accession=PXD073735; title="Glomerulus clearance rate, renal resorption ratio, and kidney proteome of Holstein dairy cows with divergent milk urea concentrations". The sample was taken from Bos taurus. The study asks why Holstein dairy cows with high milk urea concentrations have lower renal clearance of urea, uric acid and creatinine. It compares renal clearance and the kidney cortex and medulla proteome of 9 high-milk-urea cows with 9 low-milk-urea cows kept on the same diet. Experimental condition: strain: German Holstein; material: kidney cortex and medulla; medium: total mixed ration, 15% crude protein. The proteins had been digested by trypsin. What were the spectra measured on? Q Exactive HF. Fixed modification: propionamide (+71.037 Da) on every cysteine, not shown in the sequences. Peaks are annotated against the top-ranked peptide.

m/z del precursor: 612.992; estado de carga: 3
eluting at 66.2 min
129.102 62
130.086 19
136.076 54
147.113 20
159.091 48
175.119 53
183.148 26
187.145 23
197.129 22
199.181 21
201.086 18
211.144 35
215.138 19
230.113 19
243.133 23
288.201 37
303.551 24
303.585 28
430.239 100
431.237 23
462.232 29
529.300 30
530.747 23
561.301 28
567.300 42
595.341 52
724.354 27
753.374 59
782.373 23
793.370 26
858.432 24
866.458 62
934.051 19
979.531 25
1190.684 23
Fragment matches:
| m/z | ion |
|---|---|
| 175.119 | y1 +R |
| 430.239 | y4 +PSA |
| 567.300 | y5 +H |
| 753.374 | y6 +W |
| 866.458 | y7 +L |
| 979.531 | y8 +I |
| 595.341 | y10^2 +PL |
| 858.432 | b7 |
| 159.091 | W immonium |
Best hit: CPTQFPLILWHPSAR
Estimated probability: 0.99
Elemental formula: C86H129N23O20S
Explained intensity: 40%
Backbone bonds with an ion: 7 of 14
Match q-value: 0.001
Protein: Protein Niban 2 (NIBAN2, A0AAA9RW37)
Protein positions: 294-308